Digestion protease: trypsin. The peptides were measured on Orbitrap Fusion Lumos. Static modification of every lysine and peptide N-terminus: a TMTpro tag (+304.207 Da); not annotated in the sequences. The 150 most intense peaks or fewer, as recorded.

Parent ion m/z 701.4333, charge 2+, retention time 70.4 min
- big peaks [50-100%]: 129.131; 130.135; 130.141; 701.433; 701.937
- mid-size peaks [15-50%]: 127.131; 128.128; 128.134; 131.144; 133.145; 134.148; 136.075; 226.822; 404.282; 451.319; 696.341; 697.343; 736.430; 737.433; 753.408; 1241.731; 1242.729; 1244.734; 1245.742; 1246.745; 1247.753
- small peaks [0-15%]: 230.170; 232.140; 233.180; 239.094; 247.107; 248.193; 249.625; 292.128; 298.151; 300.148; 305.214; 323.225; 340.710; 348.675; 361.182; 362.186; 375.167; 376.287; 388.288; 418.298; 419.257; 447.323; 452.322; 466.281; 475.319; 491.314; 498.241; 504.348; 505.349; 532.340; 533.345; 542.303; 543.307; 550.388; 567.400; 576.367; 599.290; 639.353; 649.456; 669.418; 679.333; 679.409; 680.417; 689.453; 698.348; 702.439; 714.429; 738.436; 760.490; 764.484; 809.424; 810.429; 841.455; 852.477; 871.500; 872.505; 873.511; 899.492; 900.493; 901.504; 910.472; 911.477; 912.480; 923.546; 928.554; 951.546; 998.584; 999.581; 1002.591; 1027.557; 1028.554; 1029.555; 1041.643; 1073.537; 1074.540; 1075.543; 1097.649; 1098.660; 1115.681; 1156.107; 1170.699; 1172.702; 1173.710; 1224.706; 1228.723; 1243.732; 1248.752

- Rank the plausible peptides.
  VSFDVVK
Reliability: 0.99

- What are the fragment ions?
  451.319 y1 +K, 550.388 y2 +V, 649.456 y3 +V, 764.484 y4 +D, 998.584 y6 +SF, 404.282 b1 +V, 491.314 b2 +S, 753.408 b4 +FD, 852.477 b5 +V, 951.546 b6 +V, 376.287 a1, 923.546 a6, 701.433 precursor(2+), 305.214 intact tag, 127.131 tag reporter, 128.128 tag reporter, 128.134 tag reporter, 129.131 tag reporter, 130.135 tag reporter, 130.141 tag reporter, 131.144 tag reporter, 133.145 tag reporter, 134.148 tag reporter, 452.322 y1 13C, 701.937 precursor(2+) 13C, 702.439 precursor(2+) 13C2, 999.581 y6 13C

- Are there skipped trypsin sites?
  No missed cleavages.

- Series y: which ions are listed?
  y1, y2, y3, y4 and y6.